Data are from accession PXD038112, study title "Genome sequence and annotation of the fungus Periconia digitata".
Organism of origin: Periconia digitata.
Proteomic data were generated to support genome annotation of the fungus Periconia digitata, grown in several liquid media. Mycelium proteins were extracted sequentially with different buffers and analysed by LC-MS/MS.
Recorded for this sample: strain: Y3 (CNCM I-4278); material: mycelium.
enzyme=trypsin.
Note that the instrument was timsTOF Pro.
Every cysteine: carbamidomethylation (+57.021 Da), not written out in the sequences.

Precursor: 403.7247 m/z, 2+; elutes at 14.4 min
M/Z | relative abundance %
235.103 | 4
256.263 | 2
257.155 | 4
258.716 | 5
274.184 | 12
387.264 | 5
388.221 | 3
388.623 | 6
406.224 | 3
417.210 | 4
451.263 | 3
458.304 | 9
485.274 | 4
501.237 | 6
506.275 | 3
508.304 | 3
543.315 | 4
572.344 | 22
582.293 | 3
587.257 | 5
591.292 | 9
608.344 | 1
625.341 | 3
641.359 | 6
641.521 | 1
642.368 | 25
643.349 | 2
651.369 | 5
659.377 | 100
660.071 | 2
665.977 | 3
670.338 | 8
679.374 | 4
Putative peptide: FSNALVR
Posterior probability: 99%
Modifications: none
Mass error: -12.1 ppm
Explained intensity: 58%
Backbone bonds with an ion: 5 of 6
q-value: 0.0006
Taxon: Periconia digitata
Measured neutral mass: 805.435 Da
Fragment annotation:
235.103  b2
257.155  y2-NH3
274.184  y2
387.264  y3
458.304  y4
572.344  y5
641.359  y6-H2O
659.377  y6